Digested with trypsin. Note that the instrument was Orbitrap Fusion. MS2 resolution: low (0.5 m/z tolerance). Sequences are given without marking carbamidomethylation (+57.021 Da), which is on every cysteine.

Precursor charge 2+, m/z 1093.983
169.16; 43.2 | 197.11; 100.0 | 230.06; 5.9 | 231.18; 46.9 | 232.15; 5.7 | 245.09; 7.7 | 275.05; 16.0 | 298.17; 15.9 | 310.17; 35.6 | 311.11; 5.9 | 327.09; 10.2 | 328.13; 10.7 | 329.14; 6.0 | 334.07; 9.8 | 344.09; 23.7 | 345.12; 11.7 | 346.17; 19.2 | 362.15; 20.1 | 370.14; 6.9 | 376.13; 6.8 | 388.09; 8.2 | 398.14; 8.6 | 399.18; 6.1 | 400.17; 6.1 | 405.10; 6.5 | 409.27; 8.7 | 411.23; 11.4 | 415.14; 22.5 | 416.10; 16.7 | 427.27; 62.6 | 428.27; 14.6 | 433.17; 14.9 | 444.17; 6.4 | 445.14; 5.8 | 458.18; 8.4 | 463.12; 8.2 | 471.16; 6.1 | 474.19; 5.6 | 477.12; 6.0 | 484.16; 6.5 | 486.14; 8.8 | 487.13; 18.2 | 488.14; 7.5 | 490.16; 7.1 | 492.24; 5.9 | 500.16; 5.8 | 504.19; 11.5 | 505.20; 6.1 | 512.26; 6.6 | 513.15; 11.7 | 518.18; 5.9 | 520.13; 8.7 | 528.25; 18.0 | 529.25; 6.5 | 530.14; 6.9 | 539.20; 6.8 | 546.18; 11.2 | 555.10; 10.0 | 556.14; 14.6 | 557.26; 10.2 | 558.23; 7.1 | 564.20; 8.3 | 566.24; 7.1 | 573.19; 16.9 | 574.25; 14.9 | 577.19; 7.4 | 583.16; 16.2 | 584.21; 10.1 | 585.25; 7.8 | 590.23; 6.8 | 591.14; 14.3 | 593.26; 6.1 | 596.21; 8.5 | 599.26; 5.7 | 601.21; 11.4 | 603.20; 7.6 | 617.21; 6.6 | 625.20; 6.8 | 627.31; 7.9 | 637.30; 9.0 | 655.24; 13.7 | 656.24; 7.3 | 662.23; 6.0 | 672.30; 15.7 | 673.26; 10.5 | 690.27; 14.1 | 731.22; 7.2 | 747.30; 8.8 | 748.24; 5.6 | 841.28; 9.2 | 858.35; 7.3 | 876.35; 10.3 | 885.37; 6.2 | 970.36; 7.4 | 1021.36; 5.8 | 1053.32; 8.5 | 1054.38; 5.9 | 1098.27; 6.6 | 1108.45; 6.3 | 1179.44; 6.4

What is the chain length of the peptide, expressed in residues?
21 residues.

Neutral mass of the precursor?
2185.951 Da = 2 × (m/z − 1.00728).

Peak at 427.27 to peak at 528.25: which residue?
The spacing of 100.98 matches threonine (T), whose residue mass is 101.05.

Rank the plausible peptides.
1) CNSAASVGEYSASMDETPVLV: 0.99

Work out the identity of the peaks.
427.27: y4
231.18: y2
344.09: b3-H2O
415.14: b4-H2O
362.15: b3
487.13: b5-NH3
528.25: y5
573.19: b6-H2O
275.05: b2
672.30: b7-H2O
433.17: b4
428.27: y4 isotope
591.14: b6
690.27: b7
504.19: b5
876.35: b9
334.07: a3
486.14: b5-H2O
747.30: b8
409.27: y4-H2O
488.14: b5-NH3 isotope
858.35: b9-H2O
529.25: y5 isotope
405.10: a4
1179.44: b12-H2O
1108.45: b11-H2O
885.37: y8-H2O
662.23: a7
1021.36: b10-H2O